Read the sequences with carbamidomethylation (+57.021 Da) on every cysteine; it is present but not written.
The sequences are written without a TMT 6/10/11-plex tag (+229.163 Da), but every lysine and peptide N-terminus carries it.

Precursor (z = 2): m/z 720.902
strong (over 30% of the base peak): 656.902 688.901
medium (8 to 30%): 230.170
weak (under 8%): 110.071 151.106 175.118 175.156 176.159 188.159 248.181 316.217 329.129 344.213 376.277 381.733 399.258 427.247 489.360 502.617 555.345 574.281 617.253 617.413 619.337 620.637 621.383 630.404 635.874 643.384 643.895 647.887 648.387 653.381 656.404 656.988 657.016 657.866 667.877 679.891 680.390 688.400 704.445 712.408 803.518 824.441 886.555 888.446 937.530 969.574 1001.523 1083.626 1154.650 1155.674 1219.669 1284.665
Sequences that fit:
* NM[+15.9949]M[+15.9949]VSQLK (fairly high, 90%)
Theoretical neutral mass: 1439.7882 Da
Matched intensity: 37%
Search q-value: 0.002
Species: Gallus gallus
Precursor neutral mass: 1439.789 Da
What each peak is: intact tag (230.170) | a1 (316.217) | b1 (344.213) | y1 (376.277) | b2-CH4SO (427.247) | y2 (489.360) | b3-CH4SO (574.281) | y3 (617.413) | precursor-CH4SO^2+ (688.901) | y4 (704.445) | y5 (803.518) | y6-CH4SO (886.555) | b6-CH4SO (888.446) | b7-CH4SO (1001.523)

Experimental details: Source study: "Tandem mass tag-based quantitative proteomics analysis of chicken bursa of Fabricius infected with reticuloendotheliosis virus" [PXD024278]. Sample source (organism): Gallus gallus. Conditions of this sample: strain: specific-pathogen-free chicken; material: bursa of Fabricius; fraction: 8. The digest was prepared with trypsin. Mass spectrometer Q Exactive Plus, fragmentation HCD.